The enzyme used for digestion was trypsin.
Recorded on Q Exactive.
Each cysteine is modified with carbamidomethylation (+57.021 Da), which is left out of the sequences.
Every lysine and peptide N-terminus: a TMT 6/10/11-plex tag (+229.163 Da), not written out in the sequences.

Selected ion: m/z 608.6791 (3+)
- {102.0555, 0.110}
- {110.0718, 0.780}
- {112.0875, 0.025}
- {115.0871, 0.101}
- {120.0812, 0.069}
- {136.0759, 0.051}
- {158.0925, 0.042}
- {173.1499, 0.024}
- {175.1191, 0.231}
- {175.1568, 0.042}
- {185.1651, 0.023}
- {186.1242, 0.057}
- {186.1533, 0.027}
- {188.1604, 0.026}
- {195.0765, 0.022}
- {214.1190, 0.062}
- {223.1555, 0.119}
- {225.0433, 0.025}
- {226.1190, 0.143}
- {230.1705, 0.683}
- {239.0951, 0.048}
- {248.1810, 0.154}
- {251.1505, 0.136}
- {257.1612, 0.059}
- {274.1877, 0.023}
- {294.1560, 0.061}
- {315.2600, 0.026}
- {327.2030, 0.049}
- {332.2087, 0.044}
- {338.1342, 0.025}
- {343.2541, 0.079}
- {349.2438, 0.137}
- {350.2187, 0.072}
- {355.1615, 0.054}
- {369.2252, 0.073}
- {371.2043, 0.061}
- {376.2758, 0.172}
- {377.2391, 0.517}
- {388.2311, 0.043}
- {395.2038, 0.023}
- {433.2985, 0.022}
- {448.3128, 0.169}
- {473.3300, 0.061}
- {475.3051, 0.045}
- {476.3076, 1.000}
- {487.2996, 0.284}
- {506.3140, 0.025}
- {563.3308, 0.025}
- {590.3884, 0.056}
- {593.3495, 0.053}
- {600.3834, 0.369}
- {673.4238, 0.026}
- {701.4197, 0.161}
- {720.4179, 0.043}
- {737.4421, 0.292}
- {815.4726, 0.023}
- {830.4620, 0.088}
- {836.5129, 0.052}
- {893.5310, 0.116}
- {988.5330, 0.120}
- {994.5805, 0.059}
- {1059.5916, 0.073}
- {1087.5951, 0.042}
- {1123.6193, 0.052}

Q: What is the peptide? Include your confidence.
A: FVPQETGVHLVNVR
Certainty: 0.99

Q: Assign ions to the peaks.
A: 102.0555 is Imm-E | 110.0718 is Imm-H | 112.0875 is Imm-R-NH3 | 120.0812 is Imm-F | 158.0925 is y1-NH3 | 175.1191 is y1 | 186.1242 is VN-CO internal | 214.1190 is VN internal | 223.1555 is HL-CO internal | 226.1190 is PQ internal | 230.1705 is intact tag | 251.1505 is HL internal | 257.1612 is y2-NH3 | 274.1877 is y2 | 294.1560 is GVH internal | 327.2030 is LVN internal | 349.2438 is a1 | 350.2187 is VHL internal | 355.1615 is PQE internal | 369.2252 is y6 2+ | 371.2043 is y3-NH3 | 377.2391 is b1 | 388.2311 is y3 | 395.2038 is TGVH internal | 448.3128 is a2 | 476.3076 is b2 | 487.2996 is y4 | 600.3834 is y5 | 673.4238 is a4 | 701.4197 is b4 | 720.4179 is y6-NH3 | 737.4421 is y6 | 830.4620 is b5 | 836.5129 is y7 | 893.5310 is y8 | 988.5330 is b7 | 994.5805 is y9 | 1087.5951 is b8 | 1123.6193 is y10

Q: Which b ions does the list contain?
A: b1, b2, b4, b5, b7 and b8.

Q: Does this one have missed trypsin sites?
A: It has none.

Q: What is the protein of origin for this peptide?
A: Filamin-B isoform X1 (flnba, A0AC58GU10), residues 2158 to 2171.

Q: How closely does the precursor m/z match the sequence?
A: The calculated m/z comes out at 608.6825, for an error of -5.6 ppm.